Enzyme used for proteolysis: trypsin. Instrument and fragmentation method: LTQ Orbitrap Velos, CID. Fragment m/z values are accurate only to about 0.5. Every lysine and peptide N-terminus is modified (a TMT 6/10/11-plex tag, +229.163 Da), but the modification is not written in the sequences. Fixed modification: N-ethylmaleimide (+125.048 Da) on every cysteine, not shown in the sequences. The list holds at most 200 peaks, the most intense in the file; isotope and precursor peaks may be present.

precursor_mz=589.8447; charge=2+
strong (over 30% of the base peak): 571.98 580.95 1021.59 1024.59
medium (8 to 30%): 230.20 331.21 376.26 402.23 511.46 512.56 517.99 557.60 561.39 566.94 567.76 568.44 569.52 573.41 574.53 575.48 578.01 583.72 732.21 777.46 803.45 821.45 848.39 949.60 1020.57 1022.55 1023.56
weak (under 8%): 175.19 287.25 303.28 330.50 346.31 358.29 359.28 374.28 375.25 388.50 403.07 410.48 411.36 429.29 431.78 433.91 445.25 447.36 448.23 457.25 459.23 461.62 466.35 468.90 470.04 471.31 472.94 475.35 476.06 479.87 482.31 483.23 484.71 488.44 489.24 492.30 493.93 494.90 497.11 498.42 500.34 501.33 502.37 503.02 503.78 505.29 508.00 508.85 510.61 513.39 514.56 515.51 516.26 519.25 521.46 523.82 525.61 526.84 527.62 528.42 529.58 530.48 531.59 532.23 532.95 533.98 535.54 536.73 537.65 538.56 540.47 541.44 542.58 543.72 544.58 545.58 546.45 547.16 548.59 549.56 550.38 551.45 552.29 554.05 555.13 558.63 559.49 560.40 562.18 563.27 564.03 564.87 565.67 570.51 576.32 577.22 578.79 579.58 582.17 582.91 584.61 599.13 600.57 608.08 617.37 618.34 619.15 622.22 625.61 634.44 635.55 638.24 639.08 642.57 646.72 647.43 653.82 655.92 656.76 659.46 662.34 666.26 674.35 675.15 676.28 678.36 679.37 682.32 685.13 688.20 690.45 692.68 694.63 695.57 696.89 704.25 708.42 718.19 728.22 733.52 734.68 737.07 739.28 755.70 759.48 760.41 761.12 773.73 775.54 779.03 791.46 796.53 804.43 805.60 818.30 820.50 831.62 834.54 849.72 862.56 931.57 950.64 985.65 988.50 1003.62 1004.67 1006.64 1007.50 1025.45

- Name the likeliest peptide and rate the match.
  TASENAK
Posterior probability: 0.99

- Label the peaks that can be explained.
  b1 at 331.21, y1-18 at 358.29, a2 at 374.28, y1 at 376.26, b2 at 402.23, b2 isotope at 403.07, y2 at 447.36, y2 isotope at 448.23, b3 at 489.24, y3 at 561.39, prec-18^2 at 580.95, b4 at 618.34, b4 isotope at 619.15, y4 at 690.45, y5 at 777.46, b6 at 803.45, b6 isotope at 804.43, y6 at 848.39